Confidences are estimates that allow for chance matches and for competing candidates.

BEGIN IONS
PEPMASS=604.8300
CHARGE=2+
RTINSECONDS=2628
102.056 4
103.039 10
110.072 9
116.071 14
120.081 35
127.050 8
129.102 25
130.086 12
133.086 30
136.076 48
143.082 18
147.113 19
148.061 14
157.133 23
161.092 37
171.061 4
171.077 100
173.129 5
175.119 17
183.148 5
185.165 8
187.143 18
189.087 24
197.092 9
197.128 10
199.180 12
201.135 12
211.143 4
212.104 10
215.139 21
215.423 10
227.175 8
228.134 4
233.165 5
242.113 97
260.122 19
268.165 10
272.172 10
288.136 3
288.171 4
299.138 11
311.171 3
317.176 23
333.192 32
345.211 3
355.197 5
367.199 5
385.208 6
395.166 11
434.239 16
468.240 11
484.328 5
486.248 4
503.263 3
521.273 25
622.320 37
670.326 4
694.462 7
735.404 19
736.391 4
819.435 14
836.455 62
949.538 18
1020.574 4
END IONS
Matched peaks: 129.10 = y1-H2O | 130.09 = y1-NH3 | 147.11 = y1 | 161.09 = a2 | 171.08 = b2-H2O | 187.14 = int. IT-CO | 189.09 = b2 | 197.13 = int. IT-H2O | 215.14 = int. IT | 242.11 = b3-H2O | 260.12 = b3 | 288.14 = int. TW | 333.19 = y2 | 355.20 = b4-H2O | 434.24 = y3 | 503.26 = y4-H2O | 521.27 = y4 | 622.32 = y5 | 735.40 = y6 | 836.46 = y7 | 949.54 = y8 | 1020.57 = y9
Best candidate: TSAITLTSTWK
ID confidence: 0.99
Calculated mass: 1207.6449 Da
Explained intensity: 57%
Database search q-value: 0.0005
Protein match: Transcription elongation regulator 1 (Tcerg1, Q8CGF7)
Residues: 970-980
Protein's organism: Mus musculus
Observed mass: 1207.645 Da

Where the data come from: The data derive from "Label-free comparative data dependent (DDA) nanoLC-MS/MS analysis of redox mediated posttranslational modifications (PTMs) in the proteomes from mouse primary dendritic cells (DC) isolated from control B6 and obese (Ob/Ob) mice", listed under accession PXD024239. Biological source: Mus musculus. The peptides result from digestion with trypsin. Recorded on Q Exactive HF.